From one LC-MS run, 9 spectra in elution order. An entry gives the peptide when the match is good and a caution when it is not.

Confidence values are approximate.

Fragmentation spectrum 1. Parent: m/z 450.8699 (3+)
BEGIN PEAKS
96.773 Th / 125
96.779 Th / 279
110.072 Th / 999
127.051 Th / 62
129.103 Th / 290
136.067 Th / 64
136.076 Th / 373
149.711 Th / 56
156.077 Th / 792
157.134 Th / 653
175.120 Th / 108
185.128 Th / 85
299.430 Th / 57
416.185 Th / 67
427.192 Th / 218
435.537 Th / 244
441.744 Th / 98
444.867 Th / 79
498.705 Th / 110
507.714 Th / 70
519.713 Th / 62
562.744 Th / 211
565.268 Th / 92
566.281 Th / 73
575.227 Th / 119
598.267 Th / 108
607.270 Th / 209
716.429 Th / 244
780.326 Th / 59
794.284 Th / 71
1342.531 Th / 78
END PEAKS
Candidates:
1. ALQSSINEDKAH and a calcium ion in place of two protons (+37.947 Da), position not fixed by the fragments [very weak, 35%]
Precursor neutral mass: 1349.588 Da
Marked peaks: 110.07 imm(H); 156.08 y1; 157.13 a2; 185.13 b2; 427.19 y11+++; 444.87 p-H2O+++; 519.71 y9++; 562.74 b10++; 575.23 y10-NH3++; 598.27 b11++

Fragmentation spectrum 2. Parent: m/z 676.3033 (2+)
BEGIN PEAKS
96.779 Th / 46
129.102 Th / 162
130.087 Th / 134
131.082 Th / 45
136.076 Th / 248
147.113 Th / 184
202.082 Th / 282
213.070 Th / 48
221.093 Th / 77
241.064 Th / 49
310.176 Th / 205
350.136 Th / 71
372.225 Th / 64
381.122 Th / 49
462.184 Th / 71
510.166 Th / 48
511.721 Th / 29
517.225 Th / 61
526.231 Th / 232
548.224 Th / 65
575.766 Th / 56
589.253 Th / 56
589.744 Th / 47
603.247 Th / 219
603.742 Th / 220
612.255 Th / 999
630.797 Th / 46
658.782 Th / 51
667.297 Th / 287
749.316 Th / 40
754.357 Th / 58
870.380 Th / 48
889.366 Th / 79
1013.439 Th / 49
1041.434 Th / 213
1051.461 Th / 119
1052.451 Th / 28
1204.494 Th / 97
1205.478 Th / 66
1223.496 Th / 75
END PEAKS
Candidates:
1. SNVPALEAC[+57.0215]PQK with a calcium ion in place of two protons (+37.947 Da) (unlocalised) [weak, 40%]
Precursor neutral mass: 1350.592 Da
Marked peaks: 129.10 y1-H2O; 130.09 y1-NH3; 147.11 y1; 202.08 b2; 372.23 y3; 517.23 y9-H2O++; 526.23 y9++; 575.77 y10++; 667.30 p-H2O++; 749.32 b7; 1051.46 y9

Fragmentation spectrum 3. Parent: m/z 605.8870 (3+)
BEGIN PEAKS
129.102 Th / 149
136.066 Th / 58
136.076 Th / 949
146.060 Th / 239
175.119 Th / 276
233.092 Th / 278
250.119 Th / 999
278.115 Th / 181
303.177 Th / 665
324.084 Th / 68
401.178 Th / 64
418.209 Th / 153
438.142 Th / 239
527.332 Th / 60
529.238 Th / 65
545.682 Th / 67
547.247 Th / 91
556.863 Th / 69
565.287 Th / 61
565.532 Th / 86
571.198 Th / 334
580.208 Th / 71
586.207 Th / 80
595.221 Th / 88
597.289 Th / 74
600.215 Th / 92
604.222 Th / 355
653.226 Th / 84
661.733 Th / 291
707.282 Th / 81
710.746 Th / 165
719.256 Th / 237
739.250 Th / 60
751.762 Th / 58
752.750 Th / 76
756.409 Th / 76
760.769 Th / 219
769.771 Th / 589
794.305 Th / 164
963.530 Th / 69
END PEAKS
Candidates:
1. NYTDDVEFSC[+57.0215]EDAGR with a calcium ion in place of two protons (+37.947 Da); the site is not settled [strong, 90%]
Protein match: 2-isopropylmalate synthase (leuA, Q8X9Z8)
Position in protein: 131-145
Species: Escherichia coli
Precursor neutral mass: 1814.639 Da
Marked peaks: 136.08 imm(Y); 175.12 y1; 250.12 a2; 278.12 b2; 303.18 y3; 401.18 y4-NH3; 418.21 y4; 529.24 y5-H2O; 545.68 y9-H2O++; 547.25 y5; 595.22 y10-H2O++; 600.22 p-NH3+++; 604.22 y10++; 653.23 y11-NH3++; 661.73 y11++; 707.28 y6; 710.75 y12-NH3++; 719.26 y12++; 760.77 y13-H2O++; 769.77 y13++; 794.31 y7

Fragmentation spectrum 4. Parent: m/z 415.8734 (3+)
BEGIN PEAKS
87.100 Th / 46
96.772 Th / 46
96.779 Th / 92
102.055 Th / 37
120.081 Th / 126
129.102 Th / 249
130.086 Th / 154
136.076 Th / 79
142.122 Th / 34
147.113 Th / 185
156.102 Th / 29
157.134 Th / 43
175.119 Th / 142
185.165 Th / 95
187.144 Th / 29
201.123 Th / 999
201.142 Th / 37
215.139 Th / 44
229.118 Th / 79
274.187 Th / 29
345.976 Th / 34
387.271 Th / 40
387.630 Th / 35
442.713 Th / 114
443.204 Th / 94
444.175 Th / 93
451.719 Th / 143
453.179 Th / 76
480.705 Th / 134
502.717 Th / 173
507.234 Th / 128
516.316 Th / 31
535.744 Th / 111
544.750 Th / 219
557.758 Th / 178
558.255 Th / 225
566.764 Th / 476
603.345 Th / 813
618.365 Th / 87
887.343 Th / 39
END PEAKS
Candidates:
1. ITEYNVELVK + a calcium ion in place of two protons (+37.947 Da) (site open) [strong, 90%]
Protein match: 2-isopropylmalate synthase (leuA, P09151)
Position in protein: 439-448
Species: Escherichia coli
Precursor neutral mass: 1244.598 Da
Marked peaks: 102.06 imm(E); 129.10 y1-H2O; 130.09 y1-NH3; 136.08 imm(Y); 147.11 y1; 187.14 a2; 215.14 b2; 442.71 y7-H2O++; 443.20 y7-NH3++; 451.72 y7++; 507.23 y8-H2O++; 557.76 y9-H2O++; 558.26 y9-NH3++; 566.76 y9++; 887.34 b7

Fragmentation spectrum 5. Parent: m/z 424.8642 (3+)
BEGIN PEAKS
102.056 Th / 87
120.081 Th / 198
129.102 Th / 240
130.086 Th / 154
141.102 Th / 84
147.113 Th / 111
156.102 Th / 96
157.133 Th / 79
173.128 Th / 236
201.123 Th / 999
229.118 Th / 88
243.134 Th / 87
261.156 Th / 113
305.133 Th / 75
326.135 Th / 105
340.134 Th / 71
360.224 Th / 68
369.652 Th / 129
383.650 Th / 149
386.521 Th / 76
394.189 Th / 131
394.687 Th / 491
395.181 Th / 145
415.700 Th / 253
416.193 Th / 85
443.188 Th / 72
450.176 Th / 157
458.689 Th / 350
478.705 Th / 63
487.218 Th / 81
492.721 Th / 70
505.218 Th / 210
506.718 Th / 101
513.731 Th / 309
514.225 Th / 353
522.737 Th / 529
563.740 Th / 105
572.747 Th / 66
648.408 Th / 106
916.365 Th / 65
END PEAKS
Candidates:
1. DIALGEEFVNK, carrying a calcium ion in place of two protons (+37.947 Da) at an undetermined site [strong, 90%]
Protein match: Malate dehydrogenase (mdh, P61891)
Position in protein: 302-312
Species: Escherichia coli
Precursor neutral mass: 1271.571 Da
Marked peaks: 102.06 imm(E); 120.08 imm(F); 129.10 y1-H2O; 130.09 y1-NH3; 147.11 y1; 201.12 a2; 229.12 b2; 261.16 y2; 360.22 y3; 386.52 y10+++; 478.71 y8-NH3++; 487.22 y8++; 513.73 y9-H2O++; 514.23 y9-NH3++; 522.74 y9++

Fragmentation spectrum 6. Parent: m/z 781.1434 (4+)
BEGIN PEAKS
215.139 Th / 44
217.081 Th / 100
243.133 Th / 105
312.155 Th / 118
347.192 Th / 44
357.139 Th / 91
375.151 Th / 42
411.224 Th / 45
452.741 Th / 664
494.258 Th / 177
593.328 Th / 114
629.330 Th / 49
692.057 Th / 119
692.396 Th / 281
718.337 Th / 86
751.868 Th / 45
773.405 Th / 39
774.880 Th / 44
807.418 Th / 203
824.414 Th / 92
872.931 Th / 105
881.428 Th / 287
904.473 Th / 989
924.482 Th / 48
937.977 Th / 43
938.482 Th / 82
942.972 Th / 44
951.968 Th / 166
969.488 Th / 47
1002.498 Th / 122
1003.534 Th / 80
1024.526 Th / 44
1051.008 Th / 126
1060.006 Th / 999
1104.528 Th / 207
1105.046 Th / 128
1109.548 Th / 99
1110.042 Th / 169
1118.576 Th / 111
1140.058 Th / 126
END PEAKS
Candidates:
1. DTGTIEIIAPLSGEIVNIEDVPDVVFAEK + a calcium ion in place of two protons (+37.947 Da) (site open) [weak, 40%]
Precursor neutral mass: 3120.544 Da
Marked peaks: 215.14 internal TI; 217.08 b2; 243.13 internal IE; 312.16 internal DVP; 347.19 y3; 357.14 b4-H2O; 375.15 b4; 411.22 internal VPDV; 452.74 y8++; 494.26 y4; 593.33 y5; 629.33 internal PDVVFA; 692.40 y6; 807.42 y7; 904.47 y8; 1003.53 y9; 1104.53 y20++; 1118.58 y10; 1140.06 y21++

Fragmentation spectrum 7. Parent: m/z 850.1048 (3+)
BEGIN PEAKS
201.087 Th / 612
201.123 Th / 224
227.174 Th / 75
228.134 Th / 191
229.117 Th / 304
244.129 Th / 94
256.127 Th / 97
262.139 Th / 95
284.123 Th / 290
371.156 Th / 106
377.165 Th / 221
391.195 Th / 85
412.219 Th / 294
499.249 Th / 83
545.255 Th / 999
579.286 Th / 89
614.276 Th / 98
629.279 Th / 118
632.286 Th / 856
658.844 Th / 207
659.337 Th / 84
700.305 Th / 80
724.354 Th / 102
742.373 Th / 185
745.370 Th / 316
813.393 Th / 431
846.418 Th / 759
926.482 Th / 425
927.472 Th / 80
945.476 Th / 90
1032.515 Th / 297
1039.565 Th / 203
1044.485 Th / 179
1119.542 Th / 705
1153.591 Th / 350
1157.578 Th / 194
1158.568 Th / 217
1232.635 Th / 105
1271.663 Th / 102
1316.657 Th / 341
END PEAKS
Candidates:
1. LGVEN[+0.9840]DIALLNYLSSVTLSPADKD [strong, 90%]
Modifications: deamidation on N5
Precursor mass error: -1.2 ppm
Protein match: Transcriptional regulatory protein RcsB (rcsB, P69409)
Position in protein: 193-216
Species: Escherichia coli
Precursor neutral mass: 2547.293 Da
Marked peaks: 201.12 internal LS; 227.17 internal LL; 228.13 internal LN; 229.12 internal VE; 244.13 y2-H2O; 256.13 internal SPA; 262.14 y2; 284.12 internal PAD; 371.16 internal SPAD; 377.17 y3; 391.20 internal LNY; 412.22 internal PADK; 545.26 y5; 614.28 y6-H2O; 629.28 b6; 632.29 y6; 724.35 b7-H2O; 745.37 y7; 813.39 b8; 846.42 y8; 926.48 b9; 927.47 y9-H2O; 945.48 y9; 1032.52 y10; 1039.57 b10; 1119.54 y11; 1153.59 b11; 1232.64 y12; 1316.66 b12

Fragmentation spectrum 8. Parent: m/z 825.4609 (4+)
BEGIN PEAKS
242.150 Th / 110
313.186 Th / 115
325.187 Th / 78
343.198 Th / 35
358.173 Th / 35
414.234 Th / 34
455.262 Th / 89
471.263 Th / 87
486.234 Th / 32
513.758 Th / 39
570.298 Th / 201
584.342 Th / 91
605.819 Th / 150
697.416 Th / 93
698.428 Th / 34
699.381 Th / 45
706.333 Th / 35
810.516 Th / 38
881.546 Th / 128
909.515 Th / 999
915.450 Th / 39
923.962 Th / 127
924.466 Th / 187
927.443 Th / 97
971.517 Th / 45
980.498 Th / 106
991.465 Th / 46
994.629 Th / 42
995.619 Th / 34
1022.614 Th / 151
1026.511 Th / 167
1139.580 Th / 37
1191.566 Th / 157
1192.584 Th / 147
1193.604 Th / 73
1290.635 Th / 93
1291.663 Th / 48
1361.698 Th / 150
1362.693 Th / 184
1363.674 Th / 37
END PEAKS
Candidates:
1. LTQQILIALQTLLGTNNVAVSIDAVHYC[+57.0215]VK isolated at M+3 [strong, 90%]
Modifications: carbamidomethylation on C28
Protein match: GTP cyclohydrolase 1 (folE, P0A6T7)
Position in protein: 155-184
Species: Escherichia coli
Precursor neutral mass: 3297.814 Da (M+3 peak)
Marked peaks: 313.19 internal ALQ; 325.19 b3-H2O; 343.20 b3; 358.17 internal TQQ; 414.23 internal ALQT; 471.26 b4; 584.34 b5; 697.42 b6; 706.33 y5; 810.52 b7; 881.55 b8; 915.45 y17-NH3++; 923.96 y17++; 924.47 y17++ isotope; 980.50 y18++; 991.47 y8; 994.63 b9; 1191.57 y10; 1290.64 y11; 1291.66 y24-NH3++; 1361.70 y12; 1362.69 y12 isotope

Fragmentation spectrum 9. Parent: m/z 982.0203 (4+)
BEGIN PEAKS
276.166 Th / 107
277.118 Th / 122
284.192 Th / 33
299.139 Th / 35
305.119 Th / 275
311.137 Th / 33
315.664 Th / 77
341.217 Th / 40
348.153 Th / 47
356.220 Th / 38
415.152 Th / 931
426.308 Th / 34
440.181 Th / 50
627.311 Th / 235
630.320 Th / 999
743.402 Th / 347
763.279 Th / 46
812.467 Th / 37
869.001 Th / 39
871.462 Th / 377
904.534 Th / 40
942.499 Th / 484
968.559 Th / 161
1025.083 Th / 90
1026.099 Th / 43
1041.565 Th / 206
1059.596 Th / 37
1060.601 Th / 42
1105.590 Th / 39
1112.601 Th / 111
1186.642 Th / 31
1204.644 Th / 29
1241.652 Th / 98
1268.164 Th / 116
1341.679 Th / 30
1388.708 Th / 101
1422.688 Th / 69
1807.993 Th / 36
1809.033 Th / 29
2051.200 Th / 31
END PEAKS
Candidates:
1. VALGLNSANSINISRLLAQIC[+57.0215]YYFEAVAQLPQETR isolated at M+2 [very strong, 99%]
Modifications: carbamidomethylation on C21
Protein match: Threonine synthase (thrC, P00934)
Position in protein: 204-238
Species: Escherichia coli
Precursor neutral mass: 3924.052 Da (M+2 peak)
Marked peaks: 276.17 y2; 277.12 internal FE; 284.19 b3; 311.14 internal YF; 315.66 y5++; 341.22 b4; 348.15 internal FEA; 440.18 internal YFE; 630.32 y5; 743.40 y6; 812.47 b16++; 869.00 b17++; 871.46 y7; 904.53 b18++; 942.50 y8; 968.56 b19++; 1025.08 b20++; 1041.57 y9; 1112.60 y10; 1186.64 b22++; 1241.65 y11; 1268.16 b23++; 1388.71 y12

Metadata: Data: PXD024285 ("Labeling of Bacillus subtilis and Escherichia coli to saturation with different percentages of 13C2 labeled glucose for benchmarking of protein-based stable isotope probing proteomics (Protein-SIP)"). Organisms in this study: Escherichia coli and Bacillus subtilis subsp. subtilis 6051-HGW. Conditions of this sample: strain: K12; material: cells; medium: M9 minimal medium with glucose; treatment: glucose-2-13C labeling; dose: 0% 13C2 glucose (natural abundance). Protein cleavage by trypsin. Instrument = Q Exactive Plus; fragmentation = HCD.